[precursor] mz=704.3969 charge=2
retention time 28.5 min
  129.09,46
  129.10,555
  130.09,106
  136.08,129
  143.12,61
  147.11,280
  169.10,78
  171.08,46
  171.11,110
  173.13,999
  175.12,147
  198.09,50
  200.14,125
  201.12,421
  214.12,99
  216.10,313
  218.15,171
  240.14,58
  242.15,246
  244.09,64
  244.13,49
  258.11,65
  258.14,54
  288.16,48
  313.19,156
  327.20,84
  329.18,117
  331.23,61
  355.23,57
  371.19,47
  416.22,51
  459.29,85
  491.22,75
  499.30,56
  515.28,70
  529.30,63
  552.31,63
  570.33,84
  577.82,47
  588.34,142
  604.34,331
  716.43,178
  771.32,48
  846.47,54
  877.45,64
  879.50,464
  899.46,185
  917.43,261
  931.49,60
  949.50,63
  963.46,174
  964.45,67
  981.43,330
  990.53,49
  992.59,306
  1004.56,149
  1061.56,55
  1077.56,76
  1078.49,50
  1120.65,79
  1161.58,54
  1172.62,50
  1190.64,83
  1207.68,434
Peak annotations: 147.11 is y1, 218.15 is y2, 331.23 is y3, 459.29 is y4, 588.34 is y5, 716.43 is y6, 879.50 is y7, 992.59 is y8, 1120.65 is y9, 1207.68 is y10, 604.34 is y10++, 201.12 is b2, 288.16 is b3, 416.22 is b4, 529.30 is b5, 949.50 is b8, 1077.56 is b9, 1190.64 is b10, 129.10 is y1-H2O, 130.09 is y1-NH3, 200.14 is y2-H2O, 570.33 is y5-H2O, 552.31 is y9-NH3++, 931.49 is b8-H2O, 1172.62 is b10-H2O, 173.13 is a2, 198.09 is internal SQ-H2O, 216.10 is internal SQ, 240.14 is internal KE-H2O, 242.15 is internal QL, 258.11 is internal EQ, 258.14 is internal KE, 313.19 is internal QLA, 329.18 is internal SQL, 371.19 is internal EQL, 136.08 is Y immonium
Possible identities:
1. TVSQLYKEQLAK | confident, 99%
Monoisotopic mass: 1406.7769 Da
Share of listed intensity explained: 72%
Backbone bonds with an ion: 10 of 11
Observed mass: 1406.779 Da
Residues the ladder does not order: T1-V2

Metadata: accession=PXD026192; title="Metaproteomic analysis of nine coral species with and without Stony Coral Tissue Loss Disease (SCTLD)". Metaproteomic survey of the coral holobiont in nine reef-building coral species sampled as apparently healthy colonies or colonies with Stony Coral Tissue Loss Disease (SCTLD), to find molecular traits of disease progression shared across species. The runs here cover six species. Conditions of this sample: organism: Meandrina meandrites; material: coral nubbin (tissue with skeleton). Proteins were cut into peptides with trypsin. Spectra were acquired on Orbitrap Fusion Lumos.